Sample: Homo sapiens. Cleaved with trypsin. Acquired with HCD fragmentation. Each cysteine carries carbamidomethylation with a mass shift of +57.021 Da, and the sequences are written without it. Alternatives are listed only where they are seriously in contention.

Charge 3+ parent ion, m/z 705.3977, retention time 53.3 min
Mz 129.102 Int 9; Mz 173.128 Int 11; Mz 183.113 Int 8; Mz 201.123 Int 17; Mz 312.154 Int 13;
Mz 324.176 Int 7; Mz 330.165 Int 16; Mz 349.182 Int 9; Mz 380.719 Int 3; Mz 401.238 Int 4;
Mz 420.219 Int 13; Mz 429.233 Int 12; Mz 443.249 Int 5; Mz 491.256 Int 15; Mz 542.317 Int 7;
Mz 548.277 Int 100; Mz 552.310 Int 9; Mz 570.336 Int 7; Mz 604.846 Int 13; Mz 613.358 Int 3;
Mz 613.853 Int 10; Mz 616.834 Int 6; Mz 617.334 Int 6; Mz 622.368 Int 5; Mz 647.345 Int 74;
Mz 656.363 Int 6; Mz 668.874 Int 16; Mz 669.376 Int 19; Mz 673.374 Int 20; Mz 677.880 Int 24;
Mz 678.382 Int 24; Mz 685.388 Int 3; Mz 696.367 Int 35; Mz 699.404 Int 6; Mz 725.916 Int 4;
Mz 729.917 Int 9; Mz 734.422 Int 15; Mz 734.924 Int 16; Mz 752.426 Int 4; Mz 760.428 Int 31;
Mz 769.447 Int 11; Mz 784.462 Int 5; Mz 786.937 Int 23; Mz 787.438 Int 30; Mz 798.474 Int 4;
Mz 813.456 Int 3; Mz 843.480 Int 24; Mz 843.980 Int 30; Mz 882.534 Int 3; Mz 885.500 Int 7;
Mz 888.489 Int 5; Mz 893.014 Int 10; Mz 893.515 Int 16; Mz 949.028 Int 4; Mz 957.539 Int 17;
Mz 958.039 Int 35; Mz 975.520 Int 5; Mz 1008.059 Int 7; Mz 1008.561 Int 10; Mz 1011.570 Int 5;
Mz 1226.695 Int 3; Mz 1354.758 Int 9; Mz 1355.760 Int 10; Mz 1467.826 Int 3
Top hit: VTEVLNILEKSQIVGAASSR
P(correct): 0.99
Mods: none | Chemical formula: C91H160N26O31 | Calculated monoisotopic mass: 2113.1743 Da | Precursor mass error: -1.4 ppm | Cleavages seen: 17 of 19 | From protein: Ly6/PLAUR domain-containing protein 4 (LYPD4, Q6UWN0) | Position in protein: 210-229 | Residues whose order the peaks leave open: S18-R20
Labelled peaks: 173.128 [a2], 183.113 [b2-18], 201.123 [b2], 312.154 [b3-18], 324.176 [y7(2+)], 330.165 [b3], 349.182 [y3], 380.719 [y8(2+)], 401.238 [a4], 420.219 [y4], 429.233 [b4], 443.249 [internal-TEVL], 491.256 [y5], 542.317 [b5], 548.277 [y6], 552.310 [y11(2+)], 570.336 [b10(2+)], 604.846 [b11-18(2+)], 613.853 [b11(2+)], 616.834 [y12(2+)], 617.334 [y12(2+) M+1], 647.345 [y7], 656.363 [b6], 668.874 [b12-18(2+)], 669.376 [b12-18(2+) M+1], 673.374 [y13(2+)], 677.880 [b12(2+)], 678.382 [b12(2+) M+1], 725.916 [b13-17(2+)], 729.917 [y14(2+)], 734.422 [b13(2+)], 734.924 [b13(2+) M+1], 760.428 [y8], 769.447 [b7], 786.937 [y15(2+)], 787.438 [y15(2+) M+1], 843.480 [y16(2+)], 843.980 [y16(2+) M+1], 882.534 [b8], 888.489 [y9], 893.014 [y17(2+)], 893.515 [y17(2+) M+1], 949.028 [y18-17(2+)], 957.539 [y18(2+)], 958.039 [y18(2+) M+1], 975.520 [y10], 1008.059 [y19(2+)], 1008.561 [y19(2+) M+1], 1011.570 [b9], 1226.695 [b11], 1354.758 [b12], 1355.760 [b12 M+1], 1467.826 [b13]